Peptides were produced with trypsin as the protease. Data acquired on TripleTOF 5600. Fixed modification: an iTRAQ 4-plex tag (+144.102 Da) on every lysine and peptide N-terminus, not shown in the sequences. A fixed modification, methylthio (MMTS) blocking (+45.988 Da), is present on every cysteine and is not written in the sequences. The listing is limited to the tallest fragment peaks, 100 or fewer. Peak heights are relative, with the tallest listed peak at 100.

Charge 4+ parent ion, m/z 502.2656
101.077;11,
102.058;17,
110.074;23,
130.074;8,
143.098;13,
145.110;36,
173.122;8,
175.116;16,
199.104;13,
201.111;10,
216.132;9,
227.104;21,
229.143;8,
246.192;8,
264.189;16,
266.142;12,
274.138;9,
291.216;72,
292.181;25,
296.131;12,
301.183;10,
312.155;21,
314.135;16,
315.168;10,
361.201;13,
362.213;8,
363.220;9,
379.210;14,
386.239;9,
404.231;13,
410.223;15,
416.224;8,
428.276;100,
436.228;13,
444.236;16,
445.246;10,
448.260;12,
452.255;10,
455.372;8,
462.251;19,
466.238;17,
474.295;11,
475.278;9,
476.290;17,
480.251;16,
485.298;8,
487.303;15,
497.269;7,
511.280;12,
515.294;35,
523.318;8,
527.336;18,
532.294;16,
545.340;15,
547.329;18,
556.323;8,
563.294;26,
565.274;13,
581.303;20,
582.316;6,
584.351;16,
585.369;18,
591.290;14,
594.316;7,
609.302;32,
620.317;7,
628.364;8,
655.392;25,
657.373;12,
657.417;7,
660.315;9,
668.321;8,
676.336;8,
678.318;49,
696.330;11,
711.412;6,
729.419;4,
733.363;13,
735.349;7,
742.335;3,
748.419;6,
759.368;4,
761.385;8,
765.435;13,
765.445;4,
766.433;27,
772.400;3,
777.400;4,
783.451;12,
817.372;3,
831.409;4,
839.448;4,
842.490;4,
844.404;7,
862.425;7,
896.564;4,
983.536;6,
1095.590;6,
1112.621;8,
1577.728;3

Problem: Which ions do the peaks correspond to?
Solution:
291.216: y1 +K
428.276: y2 +H
527.336: y3 +V
655.392: y5 +AG
783.451: y6 +Q
1112.621: y9 +ESL
292.181: b1 +F
379.210: b2 +S
480.251: b3 +T
609.302: b4 +E
696.330: b5 +S
766.433: y6-17
1095.590: y9-17
361.201: b2-18
462.251: b3-18
591.290: b4-18
678.318: b5-18
452.255: a3
581.303: a4
314.135: internal PES
110.074: H immonium
145.110: whole tag

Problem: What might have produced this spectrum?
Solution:
* FSTESTPESLQAGVHK [99%]

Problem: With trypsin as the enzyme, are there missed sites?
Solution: No missed cleavages.

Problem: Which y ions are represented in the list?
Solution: y1, y2, y3, y5, y6 and y9.

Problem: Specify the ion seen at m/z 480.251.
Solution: m/z 480.251 represents b3, namely the first 3 residues (FST), charge 1+.

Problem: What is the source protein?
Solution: Succinyl-diaminopimelate desuccinylase (dapE, B5ES53), residues 260 to 275.